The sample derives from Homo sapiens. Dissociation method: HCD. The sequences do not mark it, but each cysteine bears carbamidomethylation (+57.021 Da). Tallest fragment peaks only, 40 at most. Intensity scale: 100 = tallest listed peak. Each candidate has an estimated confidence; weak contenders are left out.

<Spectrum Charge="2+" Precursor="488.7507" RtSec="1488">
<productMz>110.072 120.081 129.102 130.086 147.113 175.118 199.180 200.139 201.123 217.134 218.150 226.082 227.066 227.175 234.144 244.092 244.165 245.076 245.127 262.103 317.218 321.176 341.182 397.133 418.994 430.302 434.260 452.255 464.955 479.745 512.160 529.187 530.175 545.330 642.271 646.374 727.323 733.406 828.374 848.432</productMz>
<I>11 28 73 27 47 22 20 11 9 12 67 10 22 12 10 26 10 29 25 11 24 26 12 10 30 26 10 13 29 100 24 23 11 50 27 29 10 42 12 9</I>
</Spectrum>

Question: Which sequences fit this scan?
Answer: QDSTDLVAK
How sure: 99%

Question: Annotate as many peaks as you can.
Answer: y1-H2O at 129.10 | y1-NH3 at 130.09 | y1 at 147.11 | y2-H2O at 200.14 | y2-NH3 at 201.12 | y2 at 218.15 | b2-H2O at 226.08 | b2-NH3 at 227.07 | b2 at 244.09 | y3 at 317.22 | y4 at 430.30 | precursor-H2O²⁺ at 479.75 | b5-H2O at 529.19 | b5-NH3 at 530.18 | y5 at 545.33 | b6-H2O at 642.27 | y6 at 646.37 | y7 at 733.41 | y8 at 848.43

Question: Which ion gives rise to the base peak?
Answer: That's precursor-H2O²⁺ at m/z 479.745, in other words the whole peptide after loss of water.

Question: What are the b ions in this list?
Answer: b2.

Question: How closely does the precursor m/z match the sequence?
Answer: From the calculated m/z, 488.7509, an error of -0.5 ppm follows.